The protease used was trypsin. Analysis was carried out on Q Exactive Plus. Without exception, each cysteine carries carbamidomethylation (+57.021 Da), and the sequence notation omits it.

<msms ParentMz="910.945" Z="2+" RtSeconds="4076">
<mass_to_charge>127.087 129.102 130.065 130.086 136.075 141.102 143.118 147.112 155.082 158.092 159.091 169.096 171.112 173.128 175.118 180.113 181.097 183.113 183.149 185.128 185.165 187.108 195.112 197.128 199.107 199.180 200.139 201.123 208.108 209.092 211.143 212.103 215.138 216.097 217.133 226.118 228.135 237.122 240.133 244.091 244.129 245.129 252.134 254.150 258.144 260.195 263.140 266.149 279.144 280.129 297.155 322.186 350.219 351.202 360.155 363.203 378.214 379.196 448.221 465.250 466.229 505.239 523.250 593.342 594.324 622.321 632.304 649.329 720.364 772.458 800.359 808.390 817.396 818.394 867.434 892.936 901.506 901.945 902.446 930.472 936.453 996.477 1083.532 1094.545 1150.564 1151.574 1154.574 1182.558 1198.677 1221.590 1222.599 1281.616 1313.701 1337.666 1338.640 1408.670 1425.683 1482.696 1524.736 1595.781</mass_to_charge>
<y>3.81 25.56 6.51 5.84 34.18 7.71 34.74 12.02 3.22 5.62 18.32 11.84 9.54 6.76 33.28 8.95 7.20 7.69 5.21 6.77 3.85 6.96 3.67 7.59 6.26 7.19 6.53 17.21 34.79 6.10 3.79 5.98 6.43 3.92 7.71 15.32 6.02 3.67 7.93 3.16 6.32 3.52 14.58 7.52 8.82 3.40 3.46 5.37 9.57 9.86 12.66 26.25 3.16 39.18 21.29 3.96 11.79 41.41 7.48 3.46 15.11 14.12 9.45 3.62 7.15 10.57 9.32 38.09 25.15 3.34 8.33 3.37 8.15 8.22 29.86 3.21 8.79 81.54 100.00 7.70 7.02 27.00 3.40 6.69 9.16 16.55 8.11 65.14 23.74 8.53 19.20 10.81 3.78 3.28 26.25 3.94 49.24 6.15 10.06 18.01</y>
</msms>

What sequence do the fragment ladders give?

The neutral mass calculated from the precursor m/z 910.945 and charge 2+ is 1819.875 Da.

y series, C-terminal end first, starting from the mass of water plus a proton (19.018):
y1 175.118: +156.100 = R
y2 322.186: +147.068 = F
y ion 649.329: +327.143 = an open gap
y ion 720.364: +71.035 = A
y ion 867.434: +147.070 = F
y ion 996.477: +129.043 = E
y ion 1182.558: +186.081 = W
y ion 1281.616: +99.058 = V
y ion 1338.640: +57.024 = G
y ion 1425.683: +87.043 = S
y ion 1524.736: +99.053 = V
y ion 1595.781: +71.045 = A
Gap between the last y ion and the whole peptide (MH+): 225.10 = a gap, perhaps P + Q

Reading the b ions from the N-terminus, with a proton (1.007) as the start:
b2 226.118: +225.111 = a gap, perhaps P + Q
b3 297.155: +71.037 = A

Putting the steps together: [gap 225.111]AVSGVWEFA[gap 327.143]FR. This is not a full sequence.

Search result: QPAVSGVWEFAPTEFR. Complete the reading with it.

225.111: QP, 225.111 by calculation
327.143: PTE, 327.143 by calculation
The peptide's calculated mass is 1819.889 Da.

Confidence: 90%
Marked peaks:
902.446,p-H2O++ 13C
901.945,p-H2O++
1182.558,y9
1425.683,y12
379.196,b4-NH3
649.329,y5
208.108,b2-H2O
143.118,internal AV-CO
175.118,y1
867.434,y7
996.477,y8
322.186,y2
1338.640,y11
720.364,y6
159.091,imm. W
1595.781,y14
226.118,b2
466.229,b5-NH3
297.155,b3
169.096,internal PA
378.214,b4-H2O
1281.616,y10
622.321,b7-NH3
1524.736,y13
280.129,b3-NH3
279.144,b3-H2O
171.112,internal AV
523.250,b6-NH3
632.304,y5-NH3
258.144,internal AVS
240.133,internal AVS-H2O
141.102,internal PA-CO
181.097,internal PT-H2O
936.453,b9-H2O
187.108,internal VS
244.129,internal VSG
199.107,internal PT
1482.696,b14-NH3
209.092,b2-NH3
158.092,y1-NH3
1083.532,b10-H2O
808.390,b8-NH3